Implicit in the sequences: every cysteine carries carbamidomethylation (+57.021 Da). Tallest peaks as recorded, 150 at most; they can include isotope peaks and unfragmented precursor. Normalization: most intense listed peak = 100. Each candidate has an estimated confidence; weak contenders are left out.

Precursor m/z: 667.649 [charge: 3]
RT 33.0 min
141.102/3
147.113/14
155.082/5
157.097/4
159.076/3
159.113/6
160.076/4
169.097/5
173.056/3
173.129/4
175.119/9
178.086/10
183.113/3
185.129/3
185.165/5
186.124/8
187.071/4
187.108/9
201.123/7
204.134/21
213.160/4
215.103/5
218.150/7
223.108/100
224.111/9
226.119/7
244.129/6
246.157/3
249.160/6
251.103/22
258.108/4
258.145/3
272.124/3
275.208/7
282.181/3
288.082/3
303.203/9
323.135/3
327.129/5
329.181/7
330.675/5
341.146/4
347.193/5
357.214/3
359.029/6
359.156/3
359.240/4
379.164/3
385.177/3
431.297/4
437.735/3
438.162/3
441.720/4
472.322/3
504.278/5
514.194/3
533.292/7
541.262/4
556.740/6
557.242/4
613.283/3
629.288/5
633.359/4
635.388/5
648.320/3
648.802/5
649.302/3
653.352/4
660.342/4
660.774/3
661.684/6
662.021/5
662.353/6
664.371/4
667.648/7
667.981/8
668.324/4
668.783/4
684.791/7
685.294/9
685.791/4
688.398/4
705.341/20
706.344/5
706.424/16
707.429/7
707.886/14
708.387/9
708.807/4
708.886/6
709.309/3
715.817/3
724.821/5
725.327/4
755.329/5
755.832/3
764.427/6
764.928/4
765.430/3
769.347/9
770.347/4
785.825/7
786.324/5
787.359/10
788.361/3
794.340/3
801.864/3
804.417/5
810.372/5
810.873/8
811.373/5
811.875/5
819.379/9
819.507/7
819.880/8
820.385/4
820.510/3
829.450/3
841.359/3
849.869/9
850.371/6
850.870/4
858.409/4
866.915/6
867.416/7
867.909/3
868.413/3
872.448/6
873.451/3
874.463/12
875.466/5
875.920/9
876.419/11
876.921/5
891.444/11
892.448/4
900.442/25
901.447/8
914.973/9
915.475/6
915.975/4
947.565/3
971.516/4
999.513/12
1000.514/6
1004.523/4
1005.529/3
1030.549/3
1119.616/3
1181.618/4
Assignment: SYISYNFNLLDSDKVGK with a calcium ion in place of two protons (+37.947 Da); the site is not settled 0.40
What each peak is:
- 147.11: y1
- 186.12: y2-H2O
- 187.11: y2-NH3
- 204.13: y2
- 223.11: a2
- 224.11: a2 M+1
- 251.10: b2
- 303.20: y3
- 431.30: y4
- 633.36: y6
- 667.65: p^3
- 667.98: p^3 M+1
- 810.37: y14-H2O^2
- 810.87: y14-H2O^2 M+1
- 811.37: y14-H2O^2 M+2
- 811.88: y14-H2O^2 M+3
- 819.38: y14^2
- 819.88: y14^2 M+1
- 820.39: y14^2 M+2
- 841.36: b14-NH3^2
- 849.87: b14^2
- 850.37: b14^2 M+1
- 850.87: b14^2 M+2
- 866.92: y15-H2O^2
- 867.42: y15-H2O^2 M+1
- 875.92: y15^2
- 876.42: y15^2 M+1
- 876.92: y15^2 M+2

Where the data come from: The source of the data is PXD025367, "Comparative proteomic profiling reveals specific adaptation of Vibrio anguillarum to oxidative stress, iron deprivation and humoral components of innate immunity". Species of origin: Vibrio anguillarum. The peptides result from digestion with trypsin. Spectra from Q Exactive, fragmentation method HCD.